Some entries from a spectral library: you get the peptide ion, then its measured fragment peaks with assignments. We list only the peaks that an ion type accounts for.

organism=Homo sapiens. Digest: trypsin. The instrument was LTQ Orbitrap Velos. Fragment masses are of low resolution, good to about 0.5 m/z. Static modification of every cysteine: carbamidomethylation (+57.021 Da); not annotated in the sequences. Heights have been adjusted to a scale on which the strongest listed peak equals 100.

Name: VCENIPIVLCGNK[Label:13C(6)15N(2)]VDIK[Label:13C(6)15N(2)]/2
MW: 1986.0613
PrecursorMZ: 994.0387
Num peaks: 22
503.14 6 b4+
588.27 8 a5+
599.20 6 b5-NH3+
616.23 16 b5+
686.44 7 y12++
714.33 4 y6-H2O+
789.39 6 y7+
826.34 5 b7+
864.55 9 y15++
908.43 7 b8-NH3+
949.45 23 y8+
1038.53 3 b9+
1062.50 16 y9+
1161.55 14 y10+
1353.63 5 y12-H2O+
1369.69 11 b12+
1371.68 100 y12+
1372.65 27 y12+ 13C
1484.74 4 y13+
1604.65 4 b14+
1719.66 23 b15+
1720.67 13 b15+ 13C
ID confidence: secure, 99%

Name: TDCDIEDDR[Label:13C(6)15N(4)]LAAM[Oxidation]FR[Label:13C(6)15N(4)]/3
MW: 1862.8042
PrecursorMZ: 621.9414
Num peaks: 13
217.04 3 b2+
377.09 2 b3+
450.60 3 y7++
492.16 3 b4+
508.38 23 y8++
550.05 28 y4+ or y13+++
565.83 10 b9++ or y9++
630.38 11 y10++
686.93 17 y11++
744.21 20 y12++
824.51 100 y13++
849.28 3 b7+
881.97 10 y14++
ID confidence: secure, 99%

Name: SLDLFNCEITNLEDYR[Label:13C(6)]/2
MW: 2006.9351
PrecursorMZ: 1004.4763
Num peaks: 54
344.12 22 y2+
459.15 17 y3+
576.22 7 b5+
588.19 33 y4+
673.26 5 b6-NH3+
690.24 5 b6+
701.27 27 y5+
702.27 8 y5+ 13C
790.38 10 y12++
815.28 50 y6+
816.28 12 y6+ 13C
832.22 6 b7-H2O+
833.30 6 b7-NH3+
846.72 15 y13++
850.31 8 b7+
904.47 11 y14++
916.33 100 y7+
917.33 27 y7+ 13C
961.36 6 b8-H2O+
962.27 9 b8-NH3+
979.29 12 b8+
1029.38 33 y8+
1030.35 14 y8+ 13C
1074.40 9 b9-H2O+
1075.35 14 b9-NH3+
1092.36 23 b9+
1093.42 9 b9+ 13C
1158.38 34 y9+
1159.38 13 y9+ 13C
1175.40 8 b10-H2O+
1176.43 8 b10-NH3+
1193.46 11 b10+
1194.38 7 b10+ 13C
1290.41 5 b11-NH3+
1307.50 9 b11+
1308.37 6 b11+ 13C
1318.39 35 y10+
1319.42 15 y10+ 13C
1402.58 6 b12-H2O+
1403.42 9 b12-NH3+
1404.49 5 b12-NH3+ 13C
1420.52 21 b12+
1421.43 13 b12+ 13C
1432.43 50 y11+
1433.41 27 y11+ 13C
1532.45 8 b13-NH3+
1549.56 13 b13+
1550.58 9 b13+ 13C
1579.43 21 y12+
1580.44 14 y12+ 13C
1664.43 13 b14+
1665.40 11 b14+ 13C
1827.51 10 b15+
1828.46 8 b15+ 13C
ID confidence: secure, 99%

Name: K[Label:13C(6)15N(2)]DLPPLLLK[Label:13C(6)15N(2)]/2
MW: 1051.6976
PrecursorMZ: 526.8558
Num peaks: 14
234.08 5 b2-H2O+
252.17 3 b2+
268.16 3 y2+
347.18 7 b3-H2O+
365.19 11 b3+
517.64 100 prec-H2O++
591.41 4 y5+
688.47 38 y6+
689.54 15 y6+ 13C
785.48 7 b7+
801.51 17 y7+
802.47 5 y7+ 13C
916.52 38 y8+
917.52 10 y8+ 13C
ID confidence: secure, 99%